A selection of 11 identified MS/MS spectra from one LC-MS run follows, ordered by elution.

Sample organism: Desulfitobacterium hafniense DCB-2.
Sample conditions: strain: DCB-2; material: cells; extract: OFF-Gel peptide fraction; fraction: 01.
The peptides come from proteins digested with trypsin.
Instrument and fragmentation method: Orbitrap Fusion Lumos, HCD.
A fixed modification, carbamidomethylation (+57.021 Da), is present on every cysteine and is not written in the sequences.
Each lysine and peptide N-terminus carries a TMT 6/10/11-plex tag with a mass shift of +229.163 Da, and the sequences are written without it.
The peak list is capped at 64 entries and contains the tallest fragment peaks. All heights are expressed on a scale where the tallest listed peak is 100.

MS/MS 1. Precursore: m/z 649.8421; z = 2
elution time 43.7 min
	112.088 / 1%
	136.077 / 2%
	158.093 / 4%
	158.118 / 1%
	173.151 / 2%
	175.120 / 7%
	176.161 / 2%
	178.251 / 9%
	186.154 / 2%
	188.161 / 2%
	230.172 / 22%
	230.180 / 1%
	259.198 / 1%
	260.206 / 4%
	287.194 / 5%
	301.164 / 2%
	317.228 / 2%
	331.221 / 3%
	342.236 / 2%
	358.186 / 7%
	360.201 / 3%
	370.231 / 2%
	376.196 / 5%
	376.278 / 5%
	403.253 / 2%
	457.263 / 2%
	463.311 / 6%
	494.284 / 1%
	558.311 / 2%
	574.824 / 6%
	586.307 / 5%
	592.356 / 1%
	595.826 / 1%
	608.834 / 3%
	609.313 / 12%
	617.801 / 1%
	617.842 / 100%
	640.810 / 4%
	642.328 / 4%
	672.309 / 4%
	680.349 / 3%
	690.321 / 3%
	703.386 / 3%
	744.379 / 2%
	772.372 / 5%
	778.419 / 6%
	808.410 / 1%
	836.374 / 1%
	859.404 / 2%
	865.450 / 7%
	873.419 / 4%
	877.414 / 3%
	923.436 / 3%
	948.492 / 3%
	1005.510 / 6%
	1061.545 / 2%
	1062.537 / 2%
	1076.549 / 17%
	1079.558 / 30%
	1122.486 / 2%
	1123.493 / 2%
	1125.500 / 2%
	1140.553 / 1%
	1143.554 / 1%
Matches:
  GM(ox)SEGESK, 0.90
Elemental formula: C47[13C]8H93N11[15N]2O20S
Backbone bonds with an ion: 6 of 7
Peaks accounted for: 230.172 is tag ion | 259.198 is a1 | 287.194 is b1 | 370.231 is b2-CH4SO | 376.278 is y1 | 457.263 is b3-CH4SO | 463.311 is y2 | 586.307 is b4-CH4SO | 592.356 is y3 | 617.842 is p-CH4SO²⁺ | 772.372 is b6-CH4SO | 778.419 is y5 | 836.374 is b6 | 859.404 is b7-CH4SO | 865.450 is y6 | 948.492 is y7-CH4SO

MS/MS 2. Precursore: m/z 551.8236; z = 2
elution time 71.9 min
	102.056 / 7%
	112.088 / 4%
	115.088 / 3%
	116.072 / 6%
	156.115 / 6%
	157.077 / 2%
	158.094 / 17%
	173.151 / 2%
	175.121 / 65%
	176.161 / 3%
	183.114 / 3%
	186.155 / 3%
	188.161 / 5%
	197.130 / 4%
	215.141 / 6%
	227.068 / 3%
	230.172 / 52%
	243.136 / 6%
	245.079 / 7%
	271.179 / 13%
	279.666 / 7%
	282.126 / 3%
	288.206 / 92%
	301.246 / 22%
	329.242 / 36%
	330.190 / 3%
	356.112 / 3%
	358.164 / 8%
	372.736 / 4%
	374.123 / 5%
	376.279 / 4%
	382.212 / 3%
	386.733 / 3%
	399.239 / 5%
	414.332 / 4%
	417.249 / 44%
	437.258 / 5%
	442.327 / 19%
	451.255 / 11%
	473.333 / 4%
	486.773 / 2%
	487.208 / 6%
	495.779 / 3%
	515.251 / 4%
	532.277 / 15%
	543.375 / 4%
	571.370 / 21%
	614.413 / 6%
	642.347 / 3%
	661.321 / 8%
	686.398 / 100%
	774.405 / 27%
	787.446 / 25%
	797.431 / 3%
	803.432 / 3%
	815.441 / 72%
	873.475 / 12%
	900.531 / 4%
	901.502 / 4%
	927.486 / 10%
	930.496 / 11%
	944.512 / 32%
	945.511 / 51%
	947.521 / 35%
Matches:
  VIEDEIR, 0.99
Elemental formula: C45[13C]4H84N11[15N]O16
Backbone bonds with an ion: 6 of 6
Peaks accounted for: 102.056 is imm E | 112.088 is imm R-NH3 | 158.094 is y1-NH3 | 175.121 is y1 | 215.141 is IE-CO internal | 227.068 is ED-H2O internal | 230.172 is tag ion | 243.136 is IE internal | 245.079 is ED internal | 271.179 is y2-NH3 | 288.206 is y2 | 301.246 is a1 | 329.242 is b1 | 356.112 is EDE-H2O internal | 358.164 is IED internal | 374.123 is EDE internal | 399.239 is y3-H2O | 414.332 is a2 | 417.249 is y3 | 442.327 is b2 | 487.208 is IEDE internal | 515.251 is y4-NH3 | 532.277 is y4 | 543.375 is a3 | 571.370 is b3 | 661.321 is y5 | 686.398 is b4 | 774.405 is y6 | 787.446 is a5 | 797.431 is b5-H2O | 815.441 is b5

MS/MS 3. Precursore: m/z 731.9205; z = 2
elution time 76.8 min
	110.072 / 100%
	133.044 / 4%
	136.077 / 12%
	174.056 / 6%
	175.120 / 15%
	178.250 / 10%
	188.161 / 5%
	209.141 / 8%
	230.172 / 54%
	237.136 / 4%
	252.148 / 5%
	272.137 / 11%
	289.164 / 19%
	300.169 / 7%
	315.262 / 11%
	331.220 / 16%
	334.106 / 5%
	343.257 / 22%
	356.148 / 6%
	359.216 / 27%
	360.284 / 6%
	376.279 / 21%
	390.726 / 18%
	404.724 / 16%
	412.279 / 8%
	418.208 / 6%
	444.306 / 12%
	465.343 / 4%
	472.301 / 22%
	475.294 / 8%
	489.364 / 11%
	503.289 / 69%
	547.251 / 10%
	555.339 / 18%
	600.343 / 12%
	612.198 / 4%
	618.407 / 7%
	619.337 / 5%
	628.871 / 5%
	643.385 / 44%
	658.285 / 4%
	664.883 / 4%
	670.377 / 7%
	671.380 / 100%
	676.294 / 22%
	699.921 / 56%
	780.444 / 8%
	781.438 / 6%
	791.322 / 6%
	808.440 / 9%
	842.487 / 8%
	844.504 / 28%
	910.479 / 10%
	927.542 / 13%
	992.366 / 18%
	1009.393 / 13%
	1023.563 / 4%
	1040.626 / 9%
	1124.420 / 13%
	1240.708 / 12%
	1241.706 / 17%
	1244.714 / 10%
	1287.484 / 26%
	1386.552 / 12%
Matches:
  ELM(ox)PEEIK, 0.90
Elemental formula: C59[13C]8H113N11[15N]2O20S
Backbone bonds with an ion: 6 of 7
Peaks accounted for: 230.172 is tag ion | 331.220 is a1 | 359.216 is b1 | 376.279 is y1 | 444.306 is a2 | 472.301 is b2 | 489.364 is y2 | 555.339 is b3-CH4SO | 618.407 is y3 | 619.337 is b3 | 699.921 is p-CH4SO²⁺ | 781.438 is b5-CH4SO | 844.504 is y5 | 910.479 is b6-CH4SO | 927.542 is y6-CH4SO | 1023.563 is b7-CH4SO | 1040.626 is y7-CH4SO

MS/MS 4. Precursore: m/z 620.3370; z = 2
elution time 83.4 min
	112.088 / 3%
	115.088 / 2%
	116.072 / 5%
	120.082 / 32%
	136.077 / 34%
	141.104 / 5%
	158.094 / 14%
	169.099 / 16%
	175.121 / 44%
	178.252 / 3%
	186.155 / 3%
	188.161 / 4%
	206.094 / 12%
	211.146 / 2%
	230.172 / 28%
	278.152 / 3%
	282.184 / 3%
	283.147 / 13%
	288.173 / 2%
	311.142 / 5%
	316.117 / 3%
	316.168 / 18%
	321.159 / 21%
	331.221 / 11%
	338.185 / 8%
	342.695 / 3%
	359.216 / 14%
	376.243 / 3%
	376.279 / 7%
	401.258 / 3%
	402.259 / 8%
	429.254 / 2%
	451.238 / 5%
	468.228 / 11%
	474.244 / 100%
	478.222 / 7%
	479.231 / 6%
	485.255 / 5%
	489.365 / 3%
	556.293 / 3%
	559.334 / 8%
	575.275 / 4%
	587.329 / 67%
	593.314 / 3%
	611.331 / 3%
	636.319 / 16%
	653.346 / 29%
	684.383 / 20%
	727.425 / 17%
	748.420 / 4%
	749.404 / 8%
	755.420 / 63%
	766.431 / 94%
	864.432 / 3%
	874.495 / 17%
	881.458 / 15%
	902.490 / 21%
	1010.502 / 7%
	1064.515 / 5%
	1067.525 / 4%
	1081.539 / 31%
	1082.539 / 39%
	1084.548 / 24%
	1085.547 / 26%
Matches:
  EDLPAFYR, 0.99
Elemental formula: C55[13C]4H87N12[15N]O16
Backbone bonds with an ion: 7 of 7
Peaks accounted for: 112.088 is imm R-NH3 | 120.082 is imm F | 136.077 is imm Y | 141.104 is PA-CO internal | 158.094 is y1-NH3 | 169.099 is PA internal | 175.121 is y1 | 211.146 is LP internal | 230.172 is tag ion | 282.184 is LPA internal | 283.147 is FY-CO internal | 311.142 is FY internal | 316.168 is PAF internal | 321.159 is y2-NH3 | 331.221 is a1 | 338.185 is y2 | 359.216 is b1 | 429.254 is LPAF internal | 468.228 is y3-NH3 | 474.244 is b2 | 479.231 is PAFY internal | 485.255 is y3 | 556.293 is y4 | 559.334 is a3 | 587.329 is b3 | 611.331 is p-H2O²⁺ | 636.319 is y5-NH3 | 653.346 is y5 | 684.383 is b4 | 727.425 is a5 | 749.404 is y6-NH3 | 755.420 is b5 | 766.431 is y6 | 864.432 is y7-NH3 | 874.495 is a6 | 881.458 is y7 | 902.490 is b6

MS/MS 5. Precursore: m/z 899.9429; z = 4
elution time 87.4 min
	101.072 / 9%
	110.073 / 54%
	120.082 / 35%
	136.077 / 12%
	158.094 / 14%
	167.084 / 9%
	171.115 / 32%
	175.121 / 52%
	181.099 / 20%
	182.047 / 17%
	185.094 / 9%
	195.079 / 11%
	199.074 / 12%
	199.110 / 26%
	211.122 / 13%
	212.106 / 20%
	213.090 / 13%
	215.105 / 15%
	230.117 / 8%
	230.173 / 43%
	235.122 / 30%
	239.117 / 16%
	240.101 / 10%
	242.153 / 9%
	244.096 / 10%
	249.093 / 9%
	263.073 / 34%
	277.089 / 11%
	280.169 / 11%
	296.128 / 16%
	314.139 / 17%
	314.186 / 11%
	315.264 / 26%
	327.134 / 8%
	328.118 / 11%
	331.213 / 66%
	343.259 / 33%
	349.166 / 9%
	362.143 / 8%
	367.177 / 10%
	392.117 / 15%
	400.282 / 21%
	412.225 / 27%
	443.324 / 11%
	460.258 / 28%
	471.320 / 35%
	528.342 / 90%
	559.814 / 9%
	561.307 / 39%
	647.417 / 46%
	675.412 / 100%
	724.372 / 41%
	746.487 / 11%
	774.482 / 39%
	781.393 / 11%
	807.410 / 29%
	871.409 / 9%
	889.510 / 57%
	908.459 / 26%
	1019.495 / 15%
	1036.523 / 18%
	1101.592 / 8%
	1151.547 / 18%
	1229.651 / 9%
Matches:
  IGAGFVDM(ox)EQIQTHPTVNPTDQTM(ox)YTEGVR, 0.90
Elemental formula: C151[13C]4H243N40[15N]O53S2
Backbone bonds with an ion: 13 of 29
Peaks accounted for: 101.072 is imm Q | 110.073 is imm H | 120.082 is imm F | 136.077 is imm Y | 158.094 is y1-NH3 | 171.115 is PT-CO internal | 175.121 is y1 | 181.099 is PT-H2O internal | 199.110 is PT internal | 211.122 is TH-CO internal | 212.106 is NP internal | 215.105 is VD internal | 230.117 is QT internal | 230.173 is tag ion | 235.122 is HP internal | 239.117 is TH internal | 242.153 is QI internal | 244.096 is DQ internal | 249.093 is TM(ox) internal | 263.073 is DM(ox) internal | 277.089 is M(ox)E internal | 296.128 is PTD-H2O internal | 314.139 is PTD internal | 314.186 is y3-NH3 | 315.264 is a1 | 331.213 is y3 | 343.259 is b1 | 349.166 is QTH-H2O internal | 362.143 is VDM(ox) internal | 367.177 is QTH internal | 392.117 is DM(ox)E internal | 400.282 is b2 | 412.225 is PTVN internal | 443.324 is a3 | 460.258 is y4 | 471.320 is b3 | 528.342 is b4 | 561.307 is y5 | 647.417 is a5 | 675.412 is b5 | 724.372 is y6 | 746.487 is a6 | 774.482 is b6 | 807.410 is y7-CH4SO | 871.409 is y7 | 889.510 is b7 | 908.459 is y8-CH4SO | 1036.523 is y9-CH4SO | 1101.592 is b9-CH4SO | 1151.547 is y10-CH4SO | 1229.651 is b10-CH4SO

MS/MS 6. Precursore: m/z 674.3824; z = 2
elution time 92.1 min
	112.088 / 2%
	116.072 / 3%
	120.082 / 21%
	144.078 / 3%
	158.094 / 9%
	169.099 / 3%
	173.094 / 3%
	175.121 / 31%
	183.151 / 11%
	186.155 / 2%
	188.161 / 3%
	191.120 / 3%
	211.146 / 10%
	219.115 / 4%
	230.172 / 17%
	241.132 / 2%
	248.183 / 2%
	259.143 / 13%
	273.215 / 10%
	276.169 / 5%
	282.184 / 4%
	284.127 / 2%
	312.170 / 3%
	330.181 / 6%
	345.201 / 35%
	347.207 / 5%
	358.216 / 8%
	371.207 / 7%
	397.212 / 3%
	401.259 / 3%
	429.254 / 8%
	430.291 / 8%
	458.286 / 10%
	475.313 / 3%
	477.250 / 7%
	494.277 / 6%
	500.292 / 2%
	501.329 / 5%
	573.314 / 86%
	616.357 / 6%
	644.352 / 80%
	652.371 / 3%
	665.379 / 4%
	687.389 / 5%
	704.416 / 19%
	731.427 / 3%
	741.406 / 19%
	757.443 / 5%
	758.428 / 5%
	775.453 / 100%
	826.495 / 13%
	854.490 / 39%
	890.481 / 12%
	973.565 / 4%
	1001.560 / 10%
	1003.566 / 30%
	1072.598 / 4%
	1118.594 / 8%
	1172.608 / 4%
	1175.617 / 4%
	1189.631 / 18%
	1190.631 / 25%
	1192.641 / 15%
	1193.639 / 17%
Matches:
  DLDAPIFATR, 0.99
Elemental formula: C58[13C]4H99N14[15N]O18
Backbone bonds with an ion: 9 of 9
Peaks accounted for: 112.088 is imm R-NH3 | 120.082 is imm F | 158.094 is y1-NH3 | 169.099 is AP internal | 173.094 is AT internal | 175.121 is y1 | 183.151 is PI-CO internal | 191.120 is FA-CO internal | 211.146 is PI internal | 219.115 is FA internal | 230.172 is tag ion | 259.143 is y2-NH3 | 276.169 is y2 | 282.184 is API internal | 284.127 is DAP internal | 330.181 is y3-NH3 | 345.201 is b1 | 347.207 is y3 | 358.216 is PIF internal | 397.212 is LDAP internal | 429.254 is APIF internal | 430.291 is a2 | 458.286 is b2 | 477.250 is y4-NH3 | 494.277 is y4 | 573.314 is b3 | 616.357 is a4 | 644.352 is b4 | 665.379 is p-H2O²⁺ | 687.389 is y6-NH3 | 704.416 is y6 | 741.406 is b5 | 757.443 is y7-H2O | 758.428 is y7-NH3 | 775.453 is y7 | 826.495 is a6 | 854.490 is b6 | 890.481 is y8 | 973.565 is a7 | 1001.560 is b7 | 1003.566 is y9 | 1072.598 is b8

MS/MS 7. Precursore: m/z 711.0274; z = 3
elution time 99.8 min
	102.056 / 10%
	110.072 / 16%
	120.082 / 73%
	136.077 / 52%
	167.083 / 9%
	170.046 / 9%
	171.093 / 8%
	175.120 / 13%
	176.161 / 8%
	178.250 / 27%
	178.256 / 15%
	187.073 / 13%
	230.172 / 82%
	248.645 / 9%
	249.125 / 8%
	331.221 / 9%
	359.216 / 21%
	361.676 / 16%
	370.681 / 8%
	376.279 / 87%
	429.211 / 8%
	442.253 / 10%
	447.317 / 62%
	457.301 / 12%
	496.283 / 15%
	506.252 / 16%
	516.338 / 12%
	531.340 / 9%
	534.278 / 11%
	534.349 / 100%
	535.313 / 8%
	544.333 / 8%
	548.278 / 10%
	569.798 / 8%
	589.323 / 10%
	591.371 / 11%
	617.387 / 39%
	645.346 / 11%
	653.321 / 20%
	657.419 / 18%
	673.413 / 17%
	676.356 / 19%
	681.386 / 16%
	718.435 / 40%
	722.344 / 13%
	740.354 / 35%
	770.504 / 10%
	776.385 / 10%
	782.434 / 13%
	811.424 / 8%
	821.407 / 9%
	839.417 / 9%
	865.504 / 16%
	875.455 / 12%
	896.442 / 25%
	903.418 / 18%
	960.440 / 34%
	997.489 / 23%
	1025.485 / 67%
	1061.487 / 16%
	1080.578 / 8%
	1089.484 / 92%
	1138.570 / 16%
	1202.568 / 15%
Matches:
  EM(ox)FSYGELFTM(ox)SAK, 0.99
Elemental formula: C90[13C]8H149N17[15N]2O29S2
Backbone bonds with an ion: 13 of 13
Peaks accounted for: 102.056 is imm E | 120.082 is imm F | 136.077 is imm Y | 187.073 is GE internal | 230.172 is tag ion | 249.125 is FT internal | 331.221 is a1 | 359.216 is b1 | 376.279 is y1 | 442.253 is b2-CH4SO | 447.317 is y2 | 506.252 is b2 | 516.338 is y3-H2O | 534.349 is y3 | 589.323 is b3-CH4SO | 617.387 is y4-CH4SO | 653.321 is b3 | 676.356 is b4-CH4SO | 681.386 is y4 | 718.435 is y5-CH4SO | 722.344 is b4-H2O | 740.354 is b4 | 782.434 is y5 | 839.417 is b5-CH4SO | 865.504 is y6-CH4SO | 896.442 is b6-CH4SO | 903.418 is b5 | 960.440 is b6 | 1025.485 is b7-CH4SO | 1061.487 is a7 | 1089.484 is b7 | 1138.570 is b8-CH4SO | 1202.568 is b8

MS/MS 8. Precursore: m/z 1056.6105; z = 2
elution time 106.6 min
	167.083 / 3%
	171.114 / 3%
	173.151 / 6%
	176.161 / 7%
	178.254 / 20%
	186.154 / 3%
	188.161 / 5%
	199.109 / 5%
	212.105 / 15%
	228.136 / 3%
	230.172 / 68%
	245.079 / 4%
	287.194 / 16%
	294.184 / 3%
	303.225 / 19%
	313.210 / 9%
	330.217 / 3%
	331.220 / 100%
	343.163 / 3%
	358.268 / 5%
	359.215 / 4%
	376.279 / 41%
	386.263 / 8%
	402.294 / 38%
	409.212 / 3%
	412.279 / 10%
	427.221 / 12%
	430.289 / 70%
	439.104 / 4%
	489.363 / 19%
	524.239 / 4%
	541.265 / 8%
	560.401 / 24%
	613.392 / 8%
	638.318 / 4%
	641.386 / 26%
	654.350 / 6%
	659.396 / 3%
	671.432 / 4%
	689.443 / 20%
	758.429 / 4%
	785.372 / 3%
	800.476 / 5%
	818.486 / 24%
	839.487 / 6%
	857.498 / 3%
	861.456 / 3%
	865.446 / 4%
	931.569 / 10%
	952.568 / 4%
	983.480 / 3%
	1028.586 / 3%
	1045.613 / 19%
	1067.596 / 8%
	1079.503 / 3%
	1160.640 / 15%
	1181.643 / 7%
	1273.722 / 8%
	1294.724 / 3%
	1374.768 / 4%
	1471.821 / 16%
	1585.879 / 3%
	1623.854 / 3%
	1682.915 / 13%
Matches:
  TVPNPTLDNIEEALK, 0.99
Elemental formula: C88[13C]8H160N20[15N]2O30
Backbone bonds with an ion: 14 of 14
Peaks accounted for: 171.114 is PT-CO internal | 199.109 is PT internal | 212.105 is PN internal | 228.136 is NI internal | 230.172 is tag ion | 303.225 is a1 | 331.220 is b1 | 343.163 is LDN internal | 358.268 is y1-H2O | 376.279 is y1 | 402.294 is a2 | 412.279 is b2-H2O | 427.221 is PTLD internal | 430.289 is b2 | 489.363 is y2 | 541.265 is PTLDN internal | 560.401 is y3 | 613.392 is a4 | 638.318 is PNPTLD internal | 641.386 is b4 | 654.350 is PTLDNI internal | 671.432 is y4-H2O | 689.443 is y4 | 800.476 is y5-H2O | 818.486 is y5 | 839.487 is b6 | 931.569 is y6 | 952.568 is b7 | 1028.586 is y7-NH3 | 1045.613 is y7 | 1067.596 is b8 | 1160.640 is y8 | 1181.643 is b9 | 1273.722 is y9 | 1294.724 is b10 | 1374.768 is y10 | 1471.821 is y11 | 1585.879 is y12 | 1623.854 is b13 | 1682.915 is y13

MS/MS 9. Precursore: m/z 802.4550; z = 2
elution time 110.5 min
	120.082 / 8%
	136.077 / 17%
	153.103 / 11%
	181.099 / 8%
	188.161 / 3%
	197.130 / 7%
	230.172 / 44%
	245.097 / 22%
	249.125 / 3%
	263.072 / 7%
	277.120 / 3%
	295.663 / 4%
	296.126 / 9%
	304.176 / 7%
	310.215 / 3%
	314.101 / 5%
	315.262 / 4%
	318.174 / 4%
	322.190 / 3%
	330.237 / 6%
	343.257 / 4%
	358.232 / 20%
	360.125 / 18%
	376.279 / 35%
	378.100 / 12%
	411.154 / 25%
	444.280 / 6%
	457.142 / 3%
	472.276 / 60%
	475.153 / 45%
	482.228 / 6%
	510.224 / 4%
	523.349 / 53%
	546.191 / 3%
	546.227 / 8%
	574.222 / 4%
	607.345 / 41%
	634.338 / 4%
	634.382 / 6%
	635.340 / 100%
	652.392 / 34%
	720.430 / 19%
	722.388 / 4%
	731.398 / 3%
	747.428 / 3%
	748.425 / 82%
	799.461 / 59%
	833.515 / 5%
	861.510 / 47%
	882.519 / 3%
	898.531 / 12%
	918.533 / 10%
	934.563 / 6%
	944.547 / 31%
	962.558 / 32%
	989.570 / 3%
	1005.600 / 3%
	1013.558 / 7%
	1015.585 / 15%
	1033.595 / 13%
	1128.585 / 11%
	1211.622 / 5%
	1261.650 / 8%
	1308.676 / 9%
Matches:
  LPVEVDIASEFR, 0.90
Elemental formula: C70[13C]4H119N16[15N]O22
Backbone bonds with an ion: 3 of 11
Peaks accounted for: 120.082 is imm F | 230.172 is tag ion | 304.176 is y2-H2O | 315.262 is a1 | 322.190 is y2 | 343.257 is b1 | 722.388 is y6 | 882.519 is b6 | 1261.650 is y11
Further peaks fit a co-eluting peptide: QNYILTAPM(ox)DDVFEFK (3+), giving 376.279 is y1 | 472.276 is b2 | 523.349 is y2 | 635.340 is b3 | 652.392 is y3 | 748.425 is b4 | 799.461 is y4 | 861.510 is b5 | 898.531 is y5 | 962.558 is b6 | 1013.558 is y6 | 1033.595 is b7 | 1128.585 is y7

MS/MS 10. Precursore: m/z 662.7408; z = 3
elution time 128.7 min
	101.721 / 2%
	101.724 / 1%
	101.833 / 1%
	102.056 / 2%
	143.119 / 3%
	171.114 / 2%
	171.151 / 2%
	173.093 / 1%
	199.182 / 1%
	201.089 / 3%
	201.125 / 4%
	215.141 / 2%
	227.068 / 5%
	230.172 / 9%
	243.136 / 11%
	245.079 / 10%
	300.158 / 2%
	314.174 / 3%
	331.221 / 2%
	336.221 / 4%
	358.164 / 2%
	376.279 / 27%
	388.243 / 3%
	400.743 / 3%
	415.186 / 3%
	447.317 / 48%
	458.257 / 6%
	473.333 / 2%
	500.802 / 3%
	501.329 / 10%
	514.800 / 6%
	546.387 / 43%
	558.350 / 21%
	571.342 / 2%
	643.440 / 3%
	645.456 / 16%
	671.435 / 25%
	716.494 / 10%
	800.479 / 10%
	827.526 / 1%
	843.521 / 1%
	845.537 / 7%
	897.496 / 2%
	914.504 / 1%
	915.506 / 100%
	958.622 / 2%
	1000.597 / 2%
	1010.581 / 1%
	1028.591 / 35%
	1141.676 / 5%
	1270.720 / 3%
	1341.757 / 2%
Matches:
  TGIGIEDILEAVVAK, 0.99
Elemental formula: C84[13C]8H158N18[15N]2O27
Backbone bonds with an ion: 14 of 14
Peaks accounted for: 102.056 is imm E | 143.119 is GI-CO internal | 171.114 is GI internal | 173.093 is EA-CO internal | 201.089 is EA internal | 215.141 is IE-CO internal | 227.068 is ED-H2O internal | 230.172 is tag ion | 243.136 is IE internal | 245.079 is ED internal | 300.158 is GIE internal | 314.174 is LEA internal | 331.221 is b1 | 358.164 is IED internal | 376.279 is y1 | 388.243 is b2 | 415.186 is GIED internal | 447.317 is y2 | 473.333 is a3 | 501.329 is b3 | 546.387 is y3 | 558.350 is b4 | 643.440 is a5 | 645.456 is y4 | 671.435 is b5 | 716.494 is y5 | 800.479 is b6 | 827.526 is y6-H2O | 845.537 is y6 | 897.496 is b7-H2O | 915.506 is b7 | 958.622 is y7 | 1000.597 is a8 | 1010.581 is b8-H2O | 1028.591 is b8 | 1141.676 is b9 | 1270.720 is b10 | 1341.757 is b11

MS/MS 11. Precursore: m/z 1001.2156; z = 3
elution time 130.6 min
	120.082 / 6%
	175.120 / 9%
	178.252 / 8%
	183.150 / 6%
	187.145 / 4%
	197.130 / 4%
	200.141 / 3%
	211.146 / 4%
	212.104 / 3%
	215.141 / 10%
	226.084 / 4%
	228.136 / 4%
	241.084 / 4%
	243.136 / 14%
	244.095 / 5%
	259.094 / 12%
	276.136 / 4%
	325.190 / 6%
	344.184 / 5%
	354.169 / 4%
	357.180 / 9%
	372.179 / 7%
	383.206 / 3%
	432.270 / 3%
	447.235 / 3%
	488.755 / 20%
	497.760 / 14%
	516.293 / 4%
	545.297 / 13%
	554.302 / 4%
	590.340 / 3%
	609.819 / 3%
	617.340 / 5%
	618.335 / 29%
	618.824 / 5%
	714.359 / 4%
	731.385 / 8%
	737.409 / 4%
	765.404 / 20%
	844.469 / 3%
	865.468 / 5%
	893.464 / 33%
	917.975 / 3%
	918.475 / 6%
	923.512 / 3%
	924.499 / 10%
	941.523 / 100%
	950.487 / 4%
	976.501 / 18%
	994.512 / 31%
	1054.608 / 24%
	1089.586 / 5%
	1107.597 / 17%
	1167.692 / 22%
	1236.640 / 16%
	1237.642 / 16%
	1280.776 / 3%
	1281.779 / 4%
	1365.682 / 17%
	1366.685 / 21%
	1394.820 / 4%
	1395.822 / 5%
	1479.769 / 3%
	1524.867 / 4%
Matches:
  TTGEFQTLEEIENLLIPLNTGGQVR, 0.99
Elemental formula: C129[13C]4H218N33[15N]O44
Backbone bonds with an ion: 18 of 24
Peaks accounted for: 120.082 is imm F | 175.120 is y1 | 183.150 is IP-CO internal | 187.145 is TL-CO internal | 197.130 is TL-H2O internal | 200.141 is NL-CO internal | 211.146 is IP internal | 215.141 is TL internal | 226.084 is EN-H2O internal | 228.136 is NL internal | 241.084 is EE-H2O internal | 243.136 is LE internal | 244.095 is EN internal | 259.094 is EE internal | 276.136 is FQ internal | 325.190 is PLN internal | 344.184 is TLE internal | 354.169 is LEE-H2O internal | 357.180 is IEN internal | 372.179 is LEE internal | 432.270 is b2 | 516.293 is y5 | 590.340 is a4 | 617.340 is y6 | 618.335 is b4 | 714.359 is y7-NH3 | 731.385 is y7 | 737.409 is a5 | 765.404 is b5 | 844.469 is y8 | 865.468 is a6 | 893.464 is b6 | 923.512 is y9-H2O | 924.499 is y9-NH3 | 941.523 is y9 | 976.501 is b7-H2O | 994.512 is b7 | 1054.608 is y10 | 1089.586 is b8-H2O | 1107.597 is b8 | 1167.692 is y11 | 1236.640 is b9 | 1237.642 is b9 M+1 | 1280.776 is y12 | 1281.779 is y12 M+1 | 1365.682 is b10 | 1366.685 is b10 M+1 | 1394.820 is y13 | 1395.822 is y13 M+1